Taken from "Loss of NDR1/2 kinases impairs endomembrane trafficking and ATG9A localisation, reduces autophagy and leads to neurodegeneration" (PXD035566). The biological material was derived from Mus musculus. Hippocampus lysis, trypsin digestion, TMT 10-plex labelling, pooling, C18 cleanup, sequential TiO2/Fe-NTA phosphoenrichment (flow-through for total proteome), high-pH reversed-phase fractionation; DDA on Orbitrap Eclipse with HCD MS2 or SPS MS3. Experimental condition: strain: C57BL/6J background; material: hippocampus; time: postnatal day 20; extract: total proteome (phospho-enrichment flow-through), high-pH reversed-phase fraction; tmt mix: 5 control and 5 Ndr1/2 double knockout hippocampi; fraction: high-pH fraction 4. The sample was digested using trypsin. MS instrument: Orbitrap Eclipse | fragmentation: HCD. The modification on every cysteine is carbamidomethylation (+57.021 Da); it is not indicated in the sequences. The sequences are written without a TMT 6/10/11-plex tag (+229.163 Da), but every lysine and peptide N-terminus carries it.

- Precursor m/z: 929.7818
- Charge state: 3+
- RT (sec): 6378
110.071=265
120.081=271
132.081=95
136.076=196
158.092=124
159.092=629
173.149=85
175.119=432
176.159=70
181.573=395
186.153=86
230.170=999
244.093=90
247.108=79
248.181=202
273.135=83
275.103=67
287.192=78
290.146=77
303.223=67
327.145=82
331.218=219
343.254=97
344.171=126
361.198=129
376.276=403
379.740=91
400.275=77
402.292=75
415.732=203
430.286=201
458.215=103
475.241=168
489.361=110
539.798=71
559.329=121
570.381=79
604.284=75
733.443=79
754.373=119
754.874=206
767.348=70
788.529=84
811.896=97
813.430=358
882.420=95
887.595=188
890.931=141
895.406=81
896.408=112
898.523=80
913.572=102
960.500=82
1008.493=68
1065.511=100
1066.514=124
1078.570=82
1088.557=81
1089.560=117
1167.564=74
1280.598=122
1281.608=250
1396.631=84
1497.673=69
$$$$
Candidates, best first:
#1 TVERDFQWTDNTGLQYENWR (firm, 99%)
Formula: C121[13C]4H180N33[15N]O39; Mass error: -0.6 ppm; Explained intensity: 57%; Bond coverage: 13 of 19; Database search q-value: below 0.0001; Protein match: Neurocan core protein (Ncan, P55066); Residues: 1103-1122; Species: Mus musculus; Measured neutral mass: 2786.324 Da; Residues whose order the peaks leave open: R4-D5, F6-D10, N11-T12
Marked peaks: 120.081 = imm F; 136.076 = imm Y; 158.092 = y1-NH3; 159.092 = imm W; 175.119 = y1; 230.170 = whole tag; 244.093 = EN internal; 303.223 = a1; 331.218 = b1; 344.171 = y2-NH3; 361.198 = y2; 402.292 = a2; 415.732 = b5++; 430.286 = b2; 458.215 = y3-NH3; 475.241 = y3; 559.329 = b3; 604.284 = y4; 754.373 = b10++; 754.874 = b10++ isotope; 767.348 = y5; 813.430 = b5-NH3; 895.406 = y6; 960.500 = b6-NH3; 1008.493 = y7; 1065.511 = y8; 1066.514 = y8 isotope; 1088.557 = b7-NH3; 1280.598 = y10